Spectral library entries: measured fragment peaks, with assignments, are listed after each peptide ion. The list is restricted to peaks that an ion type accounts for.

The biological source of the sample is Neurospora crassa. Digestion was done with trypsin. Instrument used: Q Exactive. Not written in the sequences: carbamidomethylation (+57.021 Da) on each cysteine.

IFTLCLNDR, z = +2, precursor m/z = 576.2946
120.08 999 immonium F
133.04 88 immonium C(cam)
158.09 90 y1-NH3
175.12 612 y1
187.14 164 TL-CO internal
197.13 111 TL-H2O internal
215.14 117 TL internal
221.13 105 FT-CO internal
233.16 479 a2
249.12 147 FT internal
261.16 193 b2
344.20 87 b3-H2O
517.27 152 y4
677.30 338 y5
790.39 214 y6
891.43 429 y7
1038.51 126 y8
ID confidence: 99%

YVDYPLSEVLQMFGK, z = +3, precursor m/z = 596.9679
102.06 220 immonium E
104.05 164 immonium M
120.08 949 immonium F
129.10 451 y1-H2O
130.09 161 y1-NH3
136.08 999 immonium Y
147.11 237 y1
173.13 202 LS-CO internal
183.15 215 PL-CO internal
199.07 108 SE-H2O internal
201.12 232 LS internal
204.13 370 y2
211.15 170 PL internal
217.08 194 SE internal
235.14 475 a2
242.15 210 LQ internal
263.14 143 b2
351.20 383 y3
378.16 362 b3
427.22 120 PLSE internal
482.24 339 y4
513.23 131 a4
541.23 151 b4
593.28 245 y5-NH3
610.30 244 y5
723.39 334 y6
822.45 146 y7
1038.54 140 y9
ID confidence: 99%

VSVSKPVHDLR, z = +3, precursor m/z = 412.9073
110.07 671 immonium H
159.11 606 a2
175.12 369 y1
187.11 203 b2
198.12 59 SK-H2O internal
216.13 388 SK internal
253.09 59 HD internal
270.65 89 y4²⁺
288.20 760 y2
320.18 219 y5²⁺
403.23 185 y3
449.21 74 PVHD internal
540.29 157 y4
639.35 176 y5
736.41 999 y6
951.53 152 y8
ID confidence: 99%

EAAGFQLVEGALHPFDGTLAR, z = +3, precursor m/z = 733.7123
101.07 125 immonium Q
102.06 76 a1
110.07 321 immonium H
120.08 523 immonium F
173.09 189 a2
175.12 128 y1
177.10 109 GF-CO internal
183.08 96 b2-H2O
201.09 195 b2
205.10 75 GF internal
214.15 59 QL-CO internal
242.15 57 QL internal
251.15 62 LH internal
254.11 180 b3-H2O
258.11 68 EGA internal
276.13 159 FQ internal
311.14 192 b4-H2O
333.15 96 GFQ internal
458.20 82 b5-H2O
498.26 92 y9-H2O²⁺
507.26 85 y9²⁺
517.31 385 y5
627.83 68 y12²⁺
632.34 62 y6
741.89 91 y14²⁺
779.41 78 y7
798.43 69 y15²⁺
853.95 65 y16-NH3²⁺
876.46 999 y8
1013.52 223 y9
1126.60 74 y10
1254.66 80 y12
1383.70 67 y13
ID confidence: 99%